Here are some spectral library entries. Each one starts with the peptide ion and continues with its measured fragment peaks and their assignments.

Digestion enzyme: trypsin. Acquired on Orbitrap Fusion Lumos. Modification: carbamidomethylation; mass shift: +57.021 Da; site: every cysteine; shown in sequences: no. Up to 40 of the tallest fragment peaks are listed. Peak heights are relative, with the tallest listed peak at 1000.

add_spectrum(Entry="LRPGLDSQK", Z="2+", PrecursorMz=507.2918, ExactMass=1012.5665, ions={1346.715: 182, 996.549: 294, 867.464: (631, "b8"), 840.454: 125, 839.466: 218, 800.434: 167, 782.413: 88, 757.433: 85, 756.425: 74, 744.389: (405, "y7"), 739.411: (351, "b7"), 721.399: (131, "b7-H2O"), 687.352: 79, 686.345: 70, 652.376: (863, "b6"), 640.855: 76, 590.320: (79, "y5"), 553.289: 72, 526.279: 145, 498.281: (108, "precursor-H2O^2"), 477.230: (87, "y4"), 405.727: 108, 383.193: (201, "int PGLD"), 362.204: (231, "y3"), 356.212: 80, 275.205: 101, 275.171: (73, "y2"), 270.192: (236, "b2"), 258.146: (80, "y2-NH3"), 253.165: (624, "b2-NH3"), 248.160: 91, 240.134: 88, 213.160: 115, 185.165: 314, 147.113: (562, "y1"), 130.086: (300, "y1-NH3"), 129.112: (86, "imm(R)"), 129.102: (1000, "y1-H2O"), 110.071: 202, 101.070: (130, "imm(Q)")})
Certainty: 99%

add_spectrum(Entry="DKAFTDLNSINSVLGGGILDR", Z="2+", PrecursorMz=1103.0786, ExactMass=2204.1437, ions={2205.115: 564, 1891.988: 111, 1743.913: (328, "y17"), 1642.870: (435, "y16"), 1529.878: 120, 1527.851: (792, "y15"), 1415.751: (622, "y14 isotope"), 1414.760: (521, "y14"), 1397.735: (163, "y14-NH3"), 1300.724: (1000, "y13"), 1213.695: (583, "y12"), 1100.603: (652, "y11"), 1083.583: (119, "y11-NH3"), 986.567: (539, "y10"), 899.527: (217, "y9"), 800.461: (795, "y8"), 791.396: (138, "b7"), 731.702: 96, 687.380: (964, "y7"), 678.310: (251, "b6"), 660.304: (111, "b6-H2O"), 630.360: (169, "y6"), 573.341: (99, "y5"), 546.273: 92, 493.669: 98, 462.236: (145, "b4"), 434.240: (116, "a4"), 406.753: 97, 375.203: 142, 364.151: (98, "int FTD"), 315.166: (604, "b3"), 297.156: (300, "b3-H2O"), 287.171: (157, "a3"), 244.128: (287, "b2"), 228.134: (150, "int LN"), 226.118: (259, "b2-H2O"), 219.112: (92, "int AF"), 175.118: (756, "y1"), 129.102: 326, 120.081: (138, "imm(F)")})
Certainty: 99%

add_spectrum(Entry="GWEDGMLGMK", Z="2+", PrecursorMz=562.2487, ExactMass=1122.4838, ions={1048.609: 59, 949.545: 1000, 931.537: 33, 880.389: (209, "y8"), 862.375: (45, "y8-H2O"), 852.493: 85, 803.440: 72, 753.424: 224, 751.347: (110, "y7"), 690.356: 85, 682.388: 62, 662.363: 24, 636.320: (59, "y6"), 567.361: 104, 449.205: 37, 448.258: (34, "y4"), 440.253: 33, 397.255: 65, 369.213: 27, 359.190: 27, 350.134: 191, 341.181: 91, 335.174: (55, "y3"), 323.171: 59, 279.097: 283, 270.145: 144, 252.135: 42, 251.102: 682, 244.108: (130, "b2"), 233.092: 25, 216.113: (134, "a2"), 197.128: 49, 187.087: 56, 171.113: 47, 171.077: 27, 169.133: 89, 147.113: (26, "y1"), 143.118: 48, 136.076: 68, 132.081: 73})
Certainty: 99%

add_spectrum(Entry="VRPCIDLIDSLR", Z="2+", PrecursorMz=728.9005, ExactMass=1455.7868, ions={1456.794: (1000, "precursor"), 1438.775: 24, 1365.778: 12, 1340.693: (22, "y11-NH3"), 1254.684: 13, 1201.622: (157, "y10"), 1169.594: (15, "b10"), 1104.573: (11, "y9"), 1082.564: (103, "b9"), 967.537: (13, "b8"), 944.538: (16, "y8"), 854.454: (22, "b7"), 831.455: (19, "y7"), 741.370: (66, "b6"), 716.429: (56, "y6"), 375.234: (102, "y3"), 258.090: (11, "int PC"), 256.176: (34, "b2"), 239.150: (78, "b2-NH3"), 175.119: (40, "y1")})
Certainty: 99%